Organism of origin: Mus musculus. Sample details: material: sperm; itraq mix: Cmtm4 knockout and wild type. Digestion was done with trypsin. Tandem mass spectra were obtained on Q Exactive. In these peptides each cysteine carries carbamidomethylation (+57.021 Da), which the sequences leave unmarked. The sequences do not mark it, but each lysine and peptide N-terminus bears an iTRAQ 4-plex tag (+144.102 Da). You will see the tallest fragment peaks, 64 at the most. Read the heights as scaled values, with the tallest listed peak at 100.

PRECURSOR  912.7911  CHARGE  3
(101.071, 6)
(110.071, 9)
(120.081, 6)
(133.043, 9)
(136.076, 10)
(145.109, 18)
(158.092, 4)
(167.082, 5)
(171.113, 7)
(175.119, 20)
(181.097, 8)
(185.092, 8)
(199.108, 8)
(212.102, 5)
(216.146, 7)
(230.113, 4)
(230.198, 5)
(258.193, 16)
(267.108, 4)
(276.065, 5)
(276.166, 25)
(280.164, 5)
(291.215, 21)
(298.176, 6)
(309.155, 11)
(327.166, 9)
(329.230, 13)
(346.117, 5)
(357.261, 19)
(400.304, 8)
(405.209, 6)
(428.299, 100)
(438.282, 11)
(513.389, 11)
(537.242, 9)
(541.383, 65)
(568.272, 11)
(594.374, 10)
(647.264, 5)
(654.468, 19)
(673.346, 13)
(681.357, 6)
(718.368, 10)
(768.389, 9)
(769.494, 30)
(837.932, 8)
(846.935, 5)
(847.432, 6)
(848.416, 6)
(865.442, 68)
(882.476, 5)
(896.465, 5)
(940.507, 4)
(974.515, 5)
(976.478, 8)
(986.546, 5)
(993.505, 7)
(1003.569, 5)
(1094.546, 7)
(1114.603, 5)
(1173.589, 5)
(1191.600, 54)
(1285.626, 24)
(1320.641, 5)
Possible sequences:
1. LVALLDCGQNSTEPTQPSLYETR, 99%
Elemental formula: C114[13C]3H190N31[15N]O41S; Calculated monoisotopic mass: 2735.3558 Da; Error: -1.6 ppm; Intensity explained: 79%; Backbone bonds with an ion: 19 of 22; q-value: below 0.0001; From protein: Outer dynein arm-docking complex subunit 2 (Odad2, B2RY50); Taxon: Mus musculus; Neutral mass: 2735.351 Da; Residues the ladder does not order: C7-G8, N10-T12
Identified fragments: 101.071 imm. Q, 133.043 imm. C(cam), 136.076 imm. Y, 145.109 tag ion, 158.092 y_1-NH3, 167.082 internal-PS-H2O, 171.113 internal-VA, 175.119 y_1, 181.097 internal-PT-H2O, 185.092 internal-PS, 199.108 internal-PT, 212.102 internal-TQ-H2O, 230.113 internal-TQ, 230.198 a_1, 258.193 b_1, 276.065 internal-DC, 276.166 y_2, 280.164 internal-PSL-H2O, 298.176 internal-PSL, 309.155 internal-PTQ-H2O, 327.166 internal-PTQ, 346.117 internal-CGQ, 357.261 b_2, 400.304 a_3, 405.209 y_3, 428.299 b_3, 513.389 a_4, 541.383 b_4, 568.272 y_4, 654.468 b_5, 681.357 y_5, 768.389 y_6, 769.494 b_6, 847.432 y_7-H2O, 848.416 y_7-NH3, 865.442 y_7, 976.478 y_8-NH3, 986.546 b_8, 993.505 y_8, 1094.546 y_9, 1114.603 b_9, 1173.589 y_10-H2O, 1191.600 y_10, 1320.641 y_11